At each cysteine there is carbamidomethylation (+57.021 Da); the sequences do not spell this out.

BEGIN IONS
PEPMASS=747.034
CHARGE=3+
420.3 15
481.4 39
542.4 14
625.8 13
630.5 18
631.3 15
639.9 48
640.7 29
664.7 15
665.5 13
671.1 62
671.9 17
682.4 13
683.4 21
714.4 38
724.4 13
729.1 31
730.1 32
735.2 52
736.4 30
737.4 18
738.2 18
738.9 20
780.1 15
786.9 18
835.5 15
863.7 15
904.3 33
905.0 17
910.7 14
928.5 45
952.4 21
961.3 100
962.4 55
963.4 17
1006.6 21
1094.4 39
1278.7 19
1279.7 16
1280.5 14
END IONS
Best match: VEGFHIKPQLEPEAEDGSEK
Posterior probability: 0.90
Mods: none
Molecular formula: C98H151N25O35
Calculated mass: 2238.0804 Da
Intensity explained: 53%
Backbone bonds with an ion: 7 of 19
Source protein: Serine-threonine kinase receptor-associated protein (KP509_16G038300, A0A8T2T028)
Location: 329-348
Fragment assignments:
y9 961.3
y18^3 671.1
y9 13C 962.4
y7 735.2
b11^2 639.9
y9^2 481.4
y19^3 or y13^2 714.4
y16^2 904.3
y7 13C 736.4
b6 683.4
b11 1278.7
b11 13C 1279.7
y15^2 835.5
y4 420.3
b16^2 910.7

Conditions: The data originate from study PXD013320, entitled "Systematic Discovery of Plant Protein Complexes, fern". Sampled organism(s): Ceratopteris richardii. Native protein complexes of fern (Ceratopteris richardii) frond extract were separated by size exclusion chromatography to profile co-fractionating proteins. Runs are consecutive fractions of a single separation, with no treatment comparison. Sample details: run type: fraction series; material: frond extract; extract: native extract, size exclusion chromatography. Protease for the digest: trypsin. What were the spectra measured on? Orbitrap Fusion. Expect fragment mass errors of up to 0.5 m/z.